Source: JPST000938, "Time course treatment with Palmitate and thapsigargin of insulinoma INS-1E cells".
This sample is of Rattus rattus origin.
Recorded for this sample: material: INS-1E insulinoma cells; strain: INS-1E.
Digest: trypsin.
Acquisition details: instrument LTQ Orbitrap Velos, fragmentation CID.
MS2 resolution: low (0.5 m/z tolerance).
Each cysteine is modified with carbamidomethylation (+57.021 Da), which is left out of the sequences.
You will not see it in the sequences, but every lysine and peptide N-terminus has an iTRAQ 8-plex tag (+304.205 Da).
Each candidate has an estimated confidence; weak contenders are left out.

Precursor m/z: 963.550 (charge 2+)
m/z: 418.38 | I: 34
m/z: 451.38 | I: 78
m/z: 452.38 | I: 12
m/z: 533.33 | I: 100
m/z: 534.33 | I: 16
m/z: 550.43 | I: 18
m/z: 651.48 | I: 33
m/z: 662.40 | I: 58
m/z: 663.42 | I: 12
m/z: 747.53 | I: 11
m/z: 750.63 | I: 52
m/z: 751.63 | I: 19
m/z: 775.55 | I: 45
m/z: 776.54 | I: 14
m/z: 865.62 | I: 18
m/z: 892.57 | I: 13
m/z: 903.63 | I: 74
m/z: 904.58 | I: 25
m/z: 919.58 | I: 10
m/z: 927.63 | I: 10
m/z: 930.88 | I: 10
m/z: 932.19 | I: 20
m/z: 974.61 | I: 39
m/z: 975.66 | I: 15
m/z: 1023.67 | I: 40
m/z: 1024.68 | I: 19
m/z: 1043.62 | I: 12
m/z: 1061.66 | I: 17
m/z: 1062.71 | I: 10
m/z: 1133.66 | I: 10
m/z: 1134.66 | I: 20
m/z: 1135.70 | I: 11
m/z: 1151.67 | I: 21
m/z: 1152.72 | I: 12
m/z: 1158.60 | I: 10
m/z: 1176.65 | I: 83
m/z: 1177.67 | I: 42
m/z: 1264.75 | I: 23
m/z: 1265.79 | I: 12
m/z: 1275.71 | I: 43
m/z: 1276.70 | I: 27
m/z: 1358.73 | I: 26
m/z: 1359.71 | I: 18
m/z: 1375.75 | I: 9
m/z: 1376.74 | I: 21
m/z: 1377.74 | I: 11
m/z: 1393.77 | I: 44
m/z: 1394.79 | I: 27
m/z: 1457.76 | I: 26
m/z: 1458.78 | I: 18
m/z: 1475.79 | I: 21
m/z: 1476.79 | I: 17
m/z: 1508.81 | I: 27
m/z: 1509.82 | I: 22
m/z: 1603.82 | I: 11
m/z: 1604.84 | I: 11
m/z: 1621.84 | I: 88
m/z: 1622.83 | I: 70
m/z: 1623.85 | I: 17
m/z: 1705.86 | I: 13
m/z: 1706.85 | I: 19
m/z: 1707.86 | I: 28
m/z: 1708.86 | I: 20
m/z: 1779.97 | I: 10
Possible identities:
1. LDELQASDVTVK 99%
Calculated mass: 1925.0931 Da | From protein: Nucleoprotein TPR (Tpr, F1MA98) | Residues: 166-177 | Neutral mass: 1925.085 Da
Ion assignments: 418.38 -> b1; 451.38 -> y1; 452.38 -> y1 isotope; 533.33 -> b2; 534.33 -> b2 isotope; 550.43 -> y2; 651.48 -> y3; 662.40 -> b3; 663.42 -> b3 isotope; 747.53 -> a4; 750.63 -> y4; 751.63 -> y4 isotope; 775.55 -> b4; 776.54 -> b4 isotope; 865.62 -> y5; 903.63 -> b5; 904.58 -> b5 isotope; 974.61 -> b6; 975.66 -> b6 isotope; 1023.67 -> y7; 1024.68 -> y7 isotope; 1043.62 -> b7-H2O; 1061.66 -> b7; 1062.71 -> b7 isotope; 1133.66 -> y8-H2O; 1134.66 -> y8-NH3; 1135.70 -> y8-NH3 isotope; 1151.67 -> y8; 1152.72 -> y8 isotope; 1158.60 -> b8-H2O; 1176.65 -> b8; 1177.67 -> b8 isotope; 1264.75 -> y9; 1265.79 -> y9 isotope; 1275.71 -> b9; 1276.70 -> b9 isotope; 1358.73 -> b10-H2O; 1376.74 -> b10; 1377.74 -> b10 isotope; 1393.77 -> y10; 1394.79 -> y10 isotope; 1457.76 -> b11-H2O; 1475.79 -> b11; 1476.79 -> b11 isotope; 1508.81 -> y11; 1509.82 -> y11 isotope